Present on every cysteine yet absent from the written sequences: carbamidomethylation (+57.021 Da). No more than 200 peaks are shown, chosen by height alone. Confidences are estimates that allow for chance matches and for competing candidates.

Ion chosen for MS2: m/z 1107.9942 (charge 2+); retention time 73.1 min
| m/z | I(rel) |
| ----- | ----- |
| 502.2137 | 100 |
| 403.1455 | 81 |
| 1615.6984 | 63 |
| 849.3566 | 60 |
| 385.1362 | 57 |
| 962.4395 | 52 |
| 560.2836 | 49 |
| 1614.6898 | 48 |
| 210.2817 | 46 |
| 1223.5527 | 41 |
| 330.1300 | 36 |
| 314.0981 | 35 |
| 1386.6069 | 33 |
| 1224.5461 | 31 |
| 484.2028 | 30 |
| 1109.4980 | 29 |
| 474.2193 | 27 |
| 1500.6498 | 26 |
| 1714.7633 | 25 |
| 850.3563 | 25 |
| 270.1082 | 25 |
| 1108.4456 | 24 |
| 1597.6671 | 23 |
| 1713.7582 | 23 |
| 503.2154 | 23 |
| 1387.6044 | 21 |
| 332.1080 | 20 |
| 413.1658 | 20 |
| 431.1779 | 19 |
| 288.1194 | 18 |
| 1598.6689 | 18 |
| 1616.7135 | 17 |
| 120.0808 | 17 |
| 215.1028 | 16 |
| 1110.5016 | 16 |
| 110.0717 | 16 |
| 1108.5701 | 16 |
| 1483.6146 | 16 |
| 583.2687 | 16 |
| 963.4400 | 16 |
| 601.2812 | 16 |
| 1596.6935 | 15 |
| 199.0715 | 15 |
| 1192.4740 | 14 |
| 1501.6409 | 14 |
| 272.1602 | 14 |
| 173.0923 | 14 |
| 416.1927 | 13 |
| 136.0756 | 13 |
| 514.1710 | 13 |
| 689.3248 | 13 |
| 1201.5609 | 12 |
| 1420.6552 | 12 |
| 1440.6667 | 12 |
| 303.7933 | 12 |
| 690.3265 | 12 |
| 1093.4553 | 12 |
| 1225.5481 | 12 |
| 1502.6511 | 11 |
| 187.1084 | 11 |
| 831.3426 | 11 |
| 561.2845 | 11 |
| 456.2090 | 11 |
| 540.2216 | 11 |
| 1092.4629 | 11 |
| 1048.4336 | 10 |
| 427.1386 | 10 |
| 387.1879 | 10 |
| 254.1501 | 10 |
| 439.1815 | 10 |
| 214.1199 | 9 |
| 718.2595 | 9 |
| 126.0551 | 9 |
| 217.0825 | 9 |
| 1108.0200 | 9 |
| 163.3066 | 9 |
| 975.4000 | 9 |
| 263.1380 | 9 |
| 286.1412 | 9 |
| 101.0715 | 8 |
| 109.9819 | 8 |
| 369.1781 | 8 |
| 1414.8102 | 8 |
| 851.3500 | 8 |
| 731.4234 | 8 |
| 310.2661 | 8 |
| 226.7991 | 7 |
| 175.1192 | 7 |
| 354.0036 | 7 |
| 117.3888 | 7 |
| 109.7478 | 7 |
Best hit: VDDTAVNNYNFLCEHSGFI (0.99)
Modified residues: only the fixed ones | Molecular formula: C97H139N25O33S | Monoisotopic mass: 2213.9688 Da | Share of listed intensity explained: 74% | Cleavages seen: 12 of 18 | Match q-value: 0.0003
Matched peaks:
m/z 110.0717: imm H
m/z 120.0808: imm F
m/z 136.0756: imm Y
m/z 173.0923: internal-TA
m/z 187.1084: a2
m/z 199.0715: internal-DT-18
m/z 214.1199: internal-VN
m/z 215.1028: b2
m/z 217.0825: internal-DT
m/z 254.1501: internal-TAV-18
m/z 270.1082: internal-DTA-18
m/z 272.1602: internal-TAV
m/z 288.1194: internal-DTA
m/z 314.0981: internal-DDT-18
m/z 330.1300: b3
m/z 332.1080: internal-DDT
m/z 387.1879: internal-DTAV
m/z 403.1455: internal-DDTA
m/z 413.1658: b4-18
m/z 427.1386: internal-CEH
m/z 431.1779: b4
m/z 474.2193: a5
m/z 484.2028: b5-18
m/z 502.2137: b5
m/z 503.2154: b5 isotope
m/z 514.1710: internal-CEHS
m/z 540.2216: internal-LCEH
m/z 560.2836: y5
m/z 561.2845: y5 isotope
m/z 583.2687: b6-18
m/z 601.2812: b6
m/z 689.3248: y6
m/z 831.3426: y7-18
m/z 849.3566: y7
m/z 850.3563: y7 isotope
m/z 962.4395: y8
m/z 963.4400: y8 isotope
m/z 975.4000: b9-17
m/z 1223.5527: y10
m/z 1224.5461: y10 isotope
m/z 1225.5481: y10 2nd isotope
m/z 1386.6069: y11
m/z 1387.6044: y11 isotope
m/z 1483.6146: y12-17
m/z 1500.6498: y12
m/z 1501.6409: y12 isotope
m/z 1502.6511: y12 2nd isotope
m/z 1596.6935: y13-18
m/z 1597.6671: y13-17
m/z 1598.6689: y13-17 isotope
m/z 1614.6898: y13
m/z 1615.6984: y13 isotope
m/z 1616.7135: y13 2nd isotope
m/z 1713.7582: y14
m/z 1714.7633: y14 isotope

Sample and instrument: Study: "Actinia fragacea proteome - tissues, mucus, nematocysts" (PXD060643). The biological source of the sample is Actinia fragacea. Sample details: extract: SDT buffer protein extract, trypsin digest. enzyme=trypsin. Fragment spectra were generated by HCD and measured on Q Exactive HF.